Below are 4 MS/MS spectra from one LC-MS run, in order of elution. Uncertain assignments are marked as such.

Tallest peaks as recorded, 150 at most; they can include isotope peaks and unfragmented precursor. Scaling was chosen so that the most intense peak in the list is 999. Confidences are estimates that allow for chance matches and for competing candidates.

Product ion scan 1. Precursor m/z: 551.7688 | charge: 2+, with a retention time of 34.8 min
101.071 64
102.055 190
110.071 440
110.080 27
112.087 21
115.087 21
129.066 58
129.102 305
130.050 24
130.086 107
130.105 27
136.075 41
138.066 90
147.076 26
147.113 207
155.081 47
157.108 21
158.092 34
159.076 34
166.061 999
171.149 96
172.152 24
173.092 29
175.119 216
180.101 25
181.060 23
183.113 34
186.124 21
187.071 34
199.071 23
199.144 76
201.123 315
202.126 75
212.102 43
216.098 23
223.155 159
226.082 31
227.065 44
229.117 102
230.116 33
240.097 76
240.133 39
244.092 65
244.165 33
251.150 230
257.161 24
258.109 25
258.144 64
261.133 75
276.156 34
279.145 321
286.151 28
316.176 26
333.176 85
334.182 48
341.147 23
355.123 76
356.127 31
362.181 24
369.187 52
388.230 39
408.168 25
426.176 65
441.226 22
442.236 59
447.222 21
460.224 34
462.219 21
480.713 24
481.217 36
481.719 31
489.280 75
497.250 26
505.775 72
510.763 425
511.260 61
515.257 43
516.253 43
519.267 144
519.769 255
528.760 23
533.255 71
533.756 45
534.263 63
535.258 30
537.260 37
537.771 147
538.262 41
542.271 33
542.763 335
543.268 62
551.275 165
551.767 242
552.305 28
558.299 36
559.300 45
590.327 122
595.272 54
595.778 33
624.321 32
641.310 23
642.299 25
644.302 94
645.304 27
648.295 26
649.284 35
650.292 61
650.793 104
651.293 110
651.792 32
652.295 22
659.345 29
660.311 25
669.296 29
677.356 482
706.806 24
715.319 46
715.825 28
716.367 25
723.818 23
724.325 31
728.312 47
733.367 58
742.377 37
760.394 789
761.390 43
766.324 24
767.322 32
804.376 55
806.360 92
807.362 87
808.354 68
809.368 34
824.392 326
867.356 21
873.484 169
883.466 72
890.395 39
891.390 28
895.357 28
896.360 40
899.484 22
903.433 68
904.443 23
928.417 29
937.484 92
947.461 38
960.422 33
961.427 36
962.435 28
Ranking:
1. (+27.99)-HIM(+15.99)STTNVR (highly likely)
Monoisotopic mass: 1101.5237 Da; Protein: Vesicular glutamate transporter 1 (Slc17a7, Q3TXX4)
Peak identities: 110.071 immonium H | 112.087 immonium R-NH3 | 138.066 a1 | 157.108 y1-H2O | 158.092 y1-NH3 | 166.061 b1 | 175.119 y1 | 251.150 a2 | 257.161 y2-NH3 | 261.133 b2-H2O | 279.145 b2 | 362.181 b3-CH4SO | 388.230 y3 | 408.168 b3-H2O | 426.176 b3 | 489.280 y4 | 519.769 precursor-CH4SO++ | 542.763 precursor-H2O++ | 543.268 precursor-H2O++ isotope | 551.767 precursor++ | 590.327 y5 | 659.345 y6-H2O | 677.356 y6 | 760.394 y7-CH4SO | 824.392 y7 | 873.484 y8-CH4SO | 928.417 b8 | 937.484 y8

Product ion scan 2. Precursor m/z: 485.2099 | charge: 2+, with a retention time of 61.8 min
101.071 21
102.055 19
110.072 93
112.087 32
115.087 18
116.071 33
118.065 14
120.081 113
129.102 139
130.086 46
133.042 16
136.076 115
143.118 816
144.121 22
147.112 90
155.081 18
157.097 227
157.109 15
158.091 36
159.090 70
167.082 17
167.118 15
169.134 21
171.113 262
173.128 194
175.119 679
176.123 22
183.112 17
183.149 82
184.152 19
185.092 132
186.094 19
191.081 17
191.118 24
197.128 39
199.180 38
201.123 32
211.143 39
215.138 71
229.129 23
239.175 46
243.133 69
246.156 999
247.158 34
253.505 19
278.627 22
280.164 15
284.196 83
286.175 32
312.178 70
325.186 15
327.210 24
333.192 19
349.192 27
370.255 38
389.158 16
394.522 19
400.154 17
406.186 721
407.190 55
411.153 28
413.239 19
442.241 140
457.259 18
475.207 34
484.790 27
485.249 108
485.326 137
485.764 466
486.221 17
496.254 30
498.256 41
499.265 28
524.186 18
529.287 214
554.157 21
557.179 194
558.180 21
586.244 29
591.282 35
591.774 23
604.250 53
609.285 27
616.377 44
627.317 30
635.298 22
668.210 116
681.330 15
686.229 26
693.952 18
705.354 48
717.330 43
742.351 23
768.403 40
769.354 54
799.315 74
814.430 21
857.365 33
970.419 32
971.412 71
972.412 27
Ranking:
1. GLLEC(+47.98)C(+57.02)AR (highly likely)
Monoisotopic mass: 968.4056 Da; Protein: Myelin proteolipid protein (Plp1, P60202)
Peak identities: 102.055 immonium E | 112.087 immonium R-NH3 | 133.042 immonium C(cam) | 143.118 a2 | 144.121 a2 isotope | 157.109 y1-H2O | 158.091 y1-NH3 | 171.113 b2 | 175.119 y1 | 176.123 y1 isotope | 215.138 int(LE-CO) | 229.129 y2-NH3 | 243.133 int(LE) | 246.156 y2 | 247.158 y2 isotope | 284.196 b3 | 389.158 y3-NH3 | 400.154 y6++ | 406.186 y3 | 407.190 y3 isotope | 413.239 b4 | 554.157 int(LEC(+47.98)C(+57.02)) | 557.179 y4 | 558.180 y4 isotope | 668.210 y5-H2O | 686.229 y5

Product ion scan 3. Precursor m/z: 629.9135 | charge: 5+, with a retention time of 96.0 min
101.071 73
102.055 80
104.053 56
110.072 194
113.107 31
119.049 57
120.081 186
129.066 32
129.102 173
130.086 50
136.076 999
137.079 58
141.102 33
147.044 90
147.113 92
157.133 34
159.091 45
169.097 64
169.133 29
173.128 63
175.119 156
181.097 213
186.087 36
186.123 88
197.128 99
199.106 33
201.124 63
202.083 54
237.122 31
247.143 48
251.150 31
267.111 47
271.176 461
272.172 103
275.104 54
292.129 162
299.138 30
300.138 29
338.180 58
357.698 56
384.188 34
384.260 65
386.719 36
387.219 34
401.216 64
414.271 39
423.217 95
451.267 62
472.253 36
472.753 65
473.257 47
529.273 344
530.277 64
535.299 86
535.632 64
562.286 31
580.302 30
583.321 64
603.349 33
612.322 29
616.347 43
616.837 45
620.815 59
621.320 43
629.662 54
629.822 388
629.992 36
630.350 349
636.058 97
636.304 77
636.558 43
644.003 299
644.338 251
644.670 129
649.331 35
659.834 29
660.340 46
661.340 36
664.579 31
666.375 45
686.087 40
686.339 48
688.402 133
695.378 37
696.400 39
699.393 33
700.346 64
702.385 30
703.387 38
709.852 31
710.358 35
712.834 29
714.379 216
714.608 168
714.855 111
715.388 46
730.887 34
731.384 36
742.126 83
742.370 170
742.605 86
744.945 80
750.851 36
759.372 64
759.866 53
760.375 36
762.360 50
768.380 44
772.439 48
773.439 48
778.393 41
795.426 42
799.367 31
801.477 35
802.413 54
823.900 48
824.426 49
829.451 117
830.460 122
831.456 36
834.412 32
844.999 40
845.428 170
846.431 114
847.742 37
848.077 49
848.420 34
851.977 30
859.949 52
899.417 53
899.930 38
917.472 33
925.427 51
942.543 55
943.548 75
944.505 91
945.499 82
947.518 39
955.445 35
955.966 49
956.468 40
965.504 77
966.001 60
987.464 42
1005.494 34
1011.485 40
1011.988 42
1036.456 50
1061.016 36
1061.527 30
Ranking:
1. YQLSIHETEDPNDNRYLLVMK(+57.02)GAPER (about even)
Peak identities: 101.071 immonium Q | 102.055 immonium E | 104.053 immonium M | 110.072 immonium H | 136.076 immonium Y | 137.079 immonium Y isotope | 175.119 y1 | 275.104 b2-NH3 | 292.129 b2 | 338.180 int(SIH) | 357.698 y6++ | 384.188 y3-NH3 | 401.216 y3 | 423.217 y7++ | 451.267 int(LSIH) | 472.253 y4 | 472.753 y8++ | 473.257 int(VMK(+57.02)G) | 529.273 y5 | 530.277 y5 isotope | 535.299 y13+++ | 535.632 y13+++ isotope | 644.003 y16+++ | 644.338 y16+++ isotope | 644.670 y16+++ 2nd isotope | 714.379 y6 | 715.388 y6 isotope | 845.428 y7 | 846.431 y7 isotope | 847.742 y21+++ | 848.077 y21+++ isotope | 859.949 y14++ | 944.505 y8 | 955.445 b8-NH3 | 965.504 y16++ | 966.001 y16++ isotope | 1036.456 b17-NH3++

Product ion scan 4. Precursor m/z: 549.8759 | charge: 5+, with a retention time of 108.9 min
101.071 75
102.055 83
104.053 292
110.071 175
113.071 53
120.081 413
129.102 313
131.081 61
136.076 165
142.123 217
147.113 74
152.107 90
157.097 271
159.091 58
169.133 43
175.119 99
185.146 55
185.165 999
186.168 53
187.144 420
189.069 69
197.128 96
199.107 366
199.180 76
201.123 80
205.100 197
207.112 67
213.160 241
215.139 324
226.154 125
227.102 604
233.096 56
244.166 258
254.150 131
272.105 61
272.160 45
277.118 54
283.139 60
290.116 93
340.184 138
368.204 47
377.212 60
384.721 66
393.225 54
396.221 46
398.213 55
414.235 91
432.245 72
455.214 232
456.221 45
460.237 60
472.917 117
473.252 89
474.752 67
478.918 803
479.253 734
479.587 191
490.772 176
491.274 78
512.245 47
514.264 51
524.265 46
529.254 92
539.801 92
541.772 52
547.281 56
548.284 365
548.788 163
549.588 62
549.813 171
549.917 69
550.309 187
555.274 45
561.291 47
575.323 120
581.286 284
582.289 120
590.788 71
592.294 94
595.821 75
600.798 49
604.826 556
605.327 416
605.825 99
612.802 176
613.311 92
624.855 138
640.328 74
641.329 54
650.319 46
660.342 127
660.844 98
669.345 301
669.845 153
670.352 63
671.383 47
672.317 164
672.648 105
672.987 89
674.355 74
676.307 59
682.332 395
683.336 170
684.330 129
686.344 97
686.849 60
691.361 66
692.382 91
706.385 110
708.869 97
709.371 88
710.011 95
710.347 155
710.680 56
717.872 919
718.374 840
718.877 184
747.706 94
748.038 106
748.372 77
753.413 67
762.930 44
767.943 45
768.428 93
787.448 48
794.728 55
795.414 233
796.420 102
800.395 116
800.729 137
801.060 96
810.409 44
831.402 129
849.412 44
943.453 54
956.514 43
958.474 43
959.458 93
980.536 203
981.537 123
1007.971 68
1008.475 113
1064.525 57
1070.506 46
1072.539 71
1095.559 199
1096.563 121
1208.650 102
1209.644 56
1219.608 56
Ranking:
1. EPQLTSEDYGKDLVSSEALFHNHK via the M+1 peak (about even)
Peak identities: 101.071 immonium Q | 102.055 a1 | 110.071 immonium H | 120.081 immonium F | 129.102 y1-H2O | 136.076 immonium Y | 147.113 y1 | 199.107 a2 | 227.102 b2 | 398.213 y3 | 541.772 y9++ | 561.291 y15+++ | 682.332 y5 | 683.336 y5 isotope | 691.361 y12++ | 795.414 y6 | 796.420 y6 isotope | 1064.525 y9-H2O

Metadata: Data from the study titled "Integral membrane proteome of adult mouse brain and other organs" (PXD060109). Organism of origin: Mus musculus. Protein digestion was performed with trypsin.